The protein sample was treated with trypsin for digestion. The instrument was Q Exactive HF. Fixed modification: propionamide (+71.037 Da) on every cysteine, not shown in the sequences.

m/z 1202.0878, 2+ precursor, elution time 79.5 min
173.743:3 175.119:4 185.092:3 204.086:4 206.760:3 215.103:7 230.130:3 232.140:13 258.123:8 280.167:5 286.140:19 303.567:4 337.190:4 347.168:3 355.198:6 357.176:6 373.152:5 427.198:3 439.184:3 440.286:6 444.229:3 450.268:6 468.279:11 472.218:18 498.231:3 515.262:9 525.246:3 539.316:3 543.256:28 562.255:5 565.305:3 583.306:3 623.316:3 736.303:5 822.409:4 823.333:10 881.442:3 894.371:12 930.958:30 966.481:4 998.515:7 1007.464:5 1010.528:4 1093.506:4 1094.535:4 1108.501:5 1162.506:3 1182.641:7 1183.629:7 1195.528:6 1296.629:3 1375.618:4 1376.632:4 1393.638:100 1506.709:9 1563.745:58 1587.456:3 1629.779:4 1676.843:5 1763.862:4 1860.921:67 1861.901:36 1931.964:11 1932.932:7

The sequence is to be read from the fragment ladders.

With m/z 1202.0878 and charge 2+, the precursor has a neutral mass of 2402.161 Da.

y fragments, read from the C-terminus, starting with one water and one proton (19.018):
y1 175.119: +156.101 = R
y2 232.140: +57.021 = G
y3 347.168: +115.028 = D
y5 562.255: +215.087 = tentatively N + T, or Q + S, order unknown
y6 736.303: +174.048 = C(+71.04)
y7 823.333: +87.030 = S
y8 894.371: +71.038 = A
y9 1007.464: +113.093 = L/I
y10 1108.501: +101.037 = T
y11 1195.528: +87.027 = S
y13 1393.638: +198.110 = tentatively P + T, order unknown
y14 1506.709: +113.071 = L/I
y15 1563.745: +57.036 = G
y16 1676.843: +113.098 = L/I
y17 1763.862: +87.019 = S
y18 1860.921: +97.059 = P
y19 1931.964: +71.043 = A
Difference between MH+ and the last y ion: 471.20 = unidentified residues

The b ladder begins at 1.007 (a proton) and is read from the N-terminus:
b2 215.103: +214.096 = tentatively D + V, order unknown
b3 286.140: +71.037 = A
b4 472.218: +186.078 = W
b5 543.256: +71.038 = A
b? 1010.528: +467.272 = unidentified residues

Reading, N- to C-terminus: (214.096 Da)AWAPSLGL(198.110 Da)STLASC(215.087 Da)DGR (unresolved stretches are given as masses). Read L as L or I.

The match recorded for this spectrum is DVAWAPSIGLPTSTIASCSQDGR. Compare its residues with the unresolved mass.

214.096 = DV (calculated 214.095)
198.110 = PT (calculated 198.100)
215.087 = SQ (calculated 215.091)
Whole peptide: calculated 2402.154 Da, measured 2402.161.

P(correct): 0.99
Peak labels:
175.12 y1
185.09 int. PS
215.10 b2
230.13 int. AW-CO
232.14 y2
258.12 int. AW
286.14 b3
347.17 y3
355.20 int. PSIG
468.28 int. PSIGL
472.22 b4
515.26 a5
525.25 b5-H2O
543.26 b5
562.26 y5
736.30 y6
822.41 b8-H2O
823.33 y7
894.37 y8
930.96 y18++
966.48 y19++
1007.46 y9
1010.53 b10
1108.50 y10
1195.53 y11
1375.62 y13-H2O
1376.63 y13-NH3
1393.64 y13
1506.71 y14
1563.75 y15
1676.84 y16
1763.86 y17
1860.92 y18
1931.96 y19